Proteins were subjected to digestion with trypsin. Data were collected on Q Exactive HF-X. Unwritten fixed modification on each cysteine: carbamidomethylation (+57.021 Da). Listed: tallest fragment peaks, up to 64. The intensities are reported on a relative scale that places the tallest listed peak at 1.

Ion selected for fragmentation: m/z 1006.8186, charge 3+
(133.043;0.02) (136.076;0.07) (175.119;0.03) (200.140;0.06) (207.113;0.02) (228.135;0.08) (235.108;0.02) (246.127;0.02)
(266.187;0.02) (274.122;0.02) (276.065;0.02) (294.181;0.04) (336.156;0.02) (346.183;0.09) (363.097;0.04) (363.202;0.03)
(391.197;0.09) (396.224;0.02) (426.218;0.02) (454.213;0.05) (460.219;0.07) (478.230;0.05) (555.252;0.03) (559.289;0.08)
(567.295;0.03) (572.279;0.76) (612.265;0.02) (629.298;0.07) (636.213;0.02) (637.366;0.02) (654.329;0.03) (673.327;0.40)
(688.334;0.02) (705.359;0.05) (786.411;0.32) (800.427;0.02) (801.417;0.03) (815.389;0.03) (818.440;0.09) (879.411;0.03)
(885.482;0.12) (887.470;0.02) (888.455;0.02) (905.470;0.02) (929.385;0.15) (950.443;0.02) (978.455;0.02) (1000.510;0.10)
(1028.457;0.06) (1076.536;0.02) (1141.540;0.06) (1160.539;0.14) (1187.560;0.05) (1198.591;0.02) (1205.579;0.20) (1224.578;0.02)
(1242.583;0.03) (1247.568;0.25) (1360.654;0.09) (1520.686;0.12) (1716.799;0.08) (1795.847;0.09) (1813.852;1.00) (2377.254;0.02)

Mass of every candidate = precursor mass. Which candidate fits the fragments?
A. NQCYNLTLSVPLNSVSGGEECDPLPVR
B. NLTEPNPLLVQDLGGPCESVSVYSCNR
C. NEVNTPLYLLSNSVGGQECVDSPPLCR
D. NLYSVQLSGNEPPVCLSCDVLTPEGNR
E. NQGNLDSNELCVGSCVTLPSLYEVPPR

D.

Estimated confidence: 0.99
Assigned peaks: {"immonium C(cam)": 133.043, "immonium Y": 136.076, "y1": 175.119, "a2": 200.140, "b2": 228.135, "int(CL-28)": 246.127, "int(CL)": 274.122, "int(CD)": 276.065, "int(PPV)": 294.181, "y3": 346.183, "int(SCD)": 363.097, "a3": 363.202, "b3": 391.197, "int(PPVC)": 454.213, "b4-18": 460.219, "b4": 478.230, "y5-17": 555.252, "b5-18": 559.289, "int(PPVCL)": 567.295, "y5": 572.279, "int(PPVCLS)": 654.329, "y6": 673.327, "b6-17": 688.334, "b6": 705.359, "y7": 786.411, "b7-18": 800.427, "b7-17": 801.417, "b7": 818.440, "y8": 885.482, "b8-18": 887.470, "b8-17": 888.455, "b8": 905.470, "y9": 1000.510, "b10": 1076.536, "y10": 1160.539, "b11-18": 1187.560, "b11": 1205.579, "y11": 1247.568, "y12": 1360.654, "y13": 1520.686, "y15": 1716.799, "y16-18": 1795.847, "y16": 1813.852}